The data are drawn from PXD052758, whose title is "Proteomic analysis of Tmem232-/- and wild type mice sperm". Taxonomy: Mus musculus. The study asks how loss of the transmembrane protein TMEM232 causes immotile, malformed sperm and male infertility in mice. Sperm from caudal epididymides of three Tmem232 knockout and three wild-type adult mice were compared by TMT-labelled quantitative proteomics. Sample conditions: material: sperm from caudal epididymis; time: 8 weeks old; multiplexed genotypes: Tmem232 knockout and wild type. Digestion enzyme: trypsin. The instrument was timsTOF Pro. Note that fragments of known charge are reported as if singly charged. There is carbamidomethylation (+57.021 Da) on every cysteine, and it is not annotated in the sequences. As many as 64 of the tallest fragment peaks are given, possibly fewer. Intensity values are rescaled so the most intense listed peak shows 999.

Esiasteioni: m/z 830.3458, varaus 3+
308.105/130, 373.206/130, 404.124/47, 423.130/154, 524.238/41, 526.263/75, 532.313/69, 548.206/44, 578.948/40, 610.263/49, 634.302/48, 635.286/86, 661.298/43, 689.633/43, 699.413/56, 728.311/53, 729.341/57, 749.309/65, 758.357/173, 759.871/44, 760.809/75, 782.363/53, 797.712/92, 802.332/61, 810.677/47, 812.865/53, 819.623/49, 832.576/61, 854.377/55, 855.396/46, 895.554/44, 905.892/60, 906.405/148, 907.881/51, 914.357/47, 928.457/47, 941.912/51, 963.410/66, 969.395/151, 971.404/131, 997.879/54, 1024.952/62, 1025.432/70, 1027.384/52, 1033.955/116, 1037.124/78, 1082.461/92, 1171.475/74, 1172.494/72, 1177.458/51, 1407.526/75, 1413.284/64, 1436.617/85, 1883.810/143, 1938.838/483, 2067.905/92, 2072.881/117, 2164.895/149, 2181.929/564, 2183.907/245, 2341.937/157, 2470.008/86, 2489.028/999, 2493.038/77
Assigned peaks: 308.105: b2 | 373.206: y3 | 404.124: int(CDQ) | 423.130: b3 | 610.263: y10++ | 689.633: y19+++ | 749.309: y6 | 760.809: b14++ | 782.363: y14++ | 905.892: y16++ | 969.395: y8 | 1024.952: y19-H2O++ | 1025.432: y19-NH3++ | 1033.955: y19++ | 1082.461: y9 | 1171.475: y21++ | 1407.526: b13 | 1938.838: y18 | 2164.895: y20-NH3 | 2181.929: y20 | 2341.937: y21
ID: FCDQGACSGSLSHLGYDCTPEK (99%)
Elemental formula: C102H153N29O38S3
Calculated monoisotopic mass: 2488.0093 Da
Explained intensity: 41%
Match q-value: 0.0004
Species: Mus musculus
Measured neutral mass: 2488.016 Da
Residues whose order the peaks leave open: G5-A6, C7-S8, G9-S12, G15-Y16, D17-T19, P20-K22